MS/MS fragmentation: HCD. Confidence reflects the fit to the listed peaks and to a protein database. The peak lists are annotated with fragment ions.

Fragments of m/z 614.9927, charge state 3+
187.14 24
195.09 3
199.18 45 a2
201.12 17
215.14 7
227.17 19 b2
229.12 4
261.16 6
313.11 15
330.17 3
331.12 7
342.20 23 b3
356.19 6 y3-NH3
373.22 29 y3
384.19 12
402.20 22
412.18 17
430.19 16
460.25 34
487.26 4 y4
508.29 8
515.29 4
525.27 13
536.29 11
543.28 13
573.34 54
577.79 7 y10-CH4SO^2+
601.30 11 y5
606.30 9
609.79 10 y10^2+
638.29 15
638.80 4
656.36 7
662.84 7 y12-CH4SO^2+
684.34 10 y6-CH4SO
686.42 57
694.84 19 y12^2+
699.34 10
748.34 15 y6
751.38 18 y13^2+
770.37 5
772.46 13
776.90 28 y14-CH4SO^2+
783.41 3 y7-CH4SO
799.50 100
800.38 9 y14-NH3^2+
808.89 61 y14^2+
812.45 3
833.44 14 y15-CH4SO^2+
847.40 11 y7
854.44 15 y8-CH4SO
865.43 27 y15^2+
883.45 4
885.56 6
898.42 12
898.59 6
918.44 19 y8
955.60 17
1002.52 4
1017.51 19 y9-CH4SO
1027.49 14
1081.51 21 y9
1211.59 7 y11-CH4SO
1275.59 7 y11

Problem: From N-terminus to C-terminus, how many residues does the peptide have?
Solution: Length: 16 residues.

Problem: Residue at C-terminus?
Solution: It is arginine (R).

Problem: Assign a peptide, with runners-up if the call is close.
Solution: ILDLLGHYAVM[Oxidation]NNPTR - 99%

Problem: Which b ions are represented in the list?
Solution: b2 and b3.

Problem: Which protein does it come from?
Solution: Interleukin enhancer-binding factor 2 (ILF2, Q12905), residues 244 to 259.

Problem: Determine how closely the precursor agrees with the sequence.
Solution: Error in ppm: +5.7 (calculated m/z 614.9892).